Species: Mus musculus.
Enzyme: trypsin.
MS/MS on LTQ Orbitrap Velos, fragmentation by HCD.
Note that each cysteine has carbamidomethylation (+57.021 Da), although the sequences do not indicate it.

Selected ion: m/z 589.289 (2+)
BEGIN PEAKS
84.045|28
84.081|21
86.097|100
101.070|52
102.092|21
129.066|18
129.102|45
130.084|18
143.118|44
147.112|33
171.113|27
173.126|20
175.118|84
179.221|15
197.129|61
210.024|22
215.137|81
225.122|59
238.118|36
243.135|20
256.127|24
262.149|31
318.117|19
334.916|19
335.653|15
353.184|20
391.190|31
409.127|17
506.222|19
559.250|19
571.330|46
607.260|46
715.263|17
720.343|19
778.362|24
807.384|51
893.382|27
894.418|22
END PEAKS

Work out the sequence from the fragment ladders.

Precursor at m/z 589.289 and 2+, hence neutral mass 1176.563 Da.

For the y series, read from the C-terminus and start from water plus a proton (19.018):
y1 175.118: +156.100 = R
y2 262.149: +87.031 = S
y3 391.190: +129.041 = E
y4 506.222: +115.032 = D
y5 607.260: +101.038 = T
y6 720.343: +113.083 = L/I
y7 807.384: +87.041 = S
The gap from the last y ion to the whole peptide (MH+) is 370.19, which corresponds to residues left unassigned

That gives {370.19}SLTDESR; these steps do not settle the rest. Each L may be isoleucine.

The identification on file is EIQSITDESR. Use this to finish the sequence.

Gap 370.19 -> EIQ (370.185)
Whole peptide: calculated 1176.562 Da, measured 1176.563.

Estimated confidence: firm, 99%
Ions assigned: 175.118: y(1), 262.149: y(2), 391.190: y(3), 506.222: y(4), 607.260: y(5), 720.343: y(6), 807.384: y(7), 243.135: b(2), 225.122: b(2)-H2O, 353.184: b(3)-H2O, 215.137: a(2), 84.045: immonium E-H2O, 86.097: immonium L/I, 101.070: immonium Q